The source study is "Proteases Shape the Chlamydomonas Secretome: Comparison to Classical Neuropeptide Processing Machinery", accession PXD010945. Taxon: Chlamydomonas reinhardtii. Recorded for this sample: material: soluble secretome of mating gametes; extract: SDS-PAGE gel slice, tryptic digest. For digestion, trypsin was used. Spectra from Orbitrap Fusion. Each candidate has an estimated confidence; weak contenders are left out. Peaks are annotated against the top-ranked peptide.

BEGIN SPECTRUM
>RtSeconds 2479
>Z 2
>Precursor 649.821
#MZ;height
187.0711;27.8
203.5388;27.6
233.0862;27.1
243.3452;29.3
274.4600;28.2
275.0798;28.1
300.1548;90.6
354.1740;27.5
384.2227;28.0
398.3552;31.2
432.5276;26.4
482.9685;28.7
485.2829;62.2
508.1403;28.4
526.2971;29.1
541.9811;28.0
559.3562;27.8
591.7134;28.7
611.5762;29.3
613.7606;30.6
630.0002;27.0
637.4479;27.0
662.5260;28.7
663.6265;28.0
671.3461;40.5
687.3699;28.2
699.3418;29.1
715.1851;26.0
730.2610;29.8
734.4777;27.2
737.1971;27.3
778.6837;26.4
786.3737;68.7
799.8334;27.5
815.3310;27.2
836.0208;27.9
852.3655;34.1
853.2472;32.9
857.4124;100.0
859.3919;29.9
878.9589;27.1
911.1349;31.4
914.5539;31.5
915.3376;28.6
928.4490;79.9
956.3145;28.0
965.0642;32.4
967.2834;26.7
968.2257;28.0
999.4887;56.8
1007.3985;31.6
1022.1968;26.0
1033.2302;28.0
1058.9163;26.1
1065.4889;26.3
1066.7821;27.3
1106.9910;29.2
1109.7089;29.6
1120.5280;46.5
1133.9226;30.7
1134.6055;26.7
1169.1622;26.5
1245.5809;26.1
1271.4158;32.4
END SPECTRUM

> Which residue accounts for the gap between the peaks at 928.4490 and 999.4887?
gap=71.0397; residue=alanine (A); residue mass=71.0371

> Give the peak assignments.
[(485.2829, "y5"), (671.3461, "y7 +AD"), (786.3737, "y8 +D"), (857.4124, "y9 +A"), (928.4490, "y10 +A"), (999.4887, "y11 +A"), (187.0711, "b2 +AD"), (300.1548, "b3 +L")]

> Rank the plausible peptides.
1. ADLAAADADAAPAR (almost certain)

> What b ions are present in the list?
b2 and b3.

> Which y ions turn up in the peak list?
y5, y7, y8, y9, y10 and y11.

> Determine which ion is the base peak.
m/z 857.4124 is identified as y9, representing the last 9 residues (ADADAAPAR), charge 1+.

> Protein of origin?
Helicase C-terminal domain-containing protein (CHLRE_03g213649v5, A0A2K3DZY6), residues 19 to 32.